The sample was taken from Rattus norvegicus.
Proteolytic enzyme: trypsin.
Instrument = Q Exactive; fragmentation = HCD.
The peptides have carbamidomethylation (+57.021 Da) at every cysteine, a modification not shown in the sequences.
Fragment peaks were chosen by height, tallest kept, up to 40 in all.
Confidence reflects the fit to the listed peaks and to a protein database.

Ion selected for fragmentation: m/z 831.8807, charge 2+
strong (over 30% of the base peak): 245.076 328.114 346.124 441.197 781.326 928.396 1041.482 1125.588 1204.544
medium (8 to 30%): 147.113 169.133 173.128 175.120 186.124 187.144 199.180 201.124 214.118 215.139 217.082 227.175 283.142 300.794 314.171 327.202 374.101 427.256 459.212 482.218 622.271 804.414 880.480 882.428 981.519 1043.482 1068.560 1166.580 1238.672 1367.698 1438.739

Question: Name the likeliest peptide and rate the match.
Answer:
- DETLYIFPSDFCR (99%)

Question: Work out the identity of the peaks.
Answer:
ion	m/z
y1	175.120
internal TL-CO	187.144
internal TL	215.139
a2	217.082
b2	245.076
b3-H2O	328.114
b3	346.124
b4-H2O	441.197
b4	459.212
y3	482.218
b5	622.271
y6	781.326
b7	882.428
y7	928.396
y8	1041.482
y9	1204.544

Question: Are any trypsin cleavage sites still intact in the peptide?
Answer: None were missed.

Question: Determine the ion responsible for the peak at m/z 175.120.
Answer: It is y1 at m/z 175.120: the last residue (R), charge 1+.

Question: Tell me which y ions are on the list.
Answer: y1, y3, y6, y7, y8 and y9.

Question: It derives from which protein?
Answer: Lysosome membrane protein 2 (Scarb2, P27615), residues 263 to 275.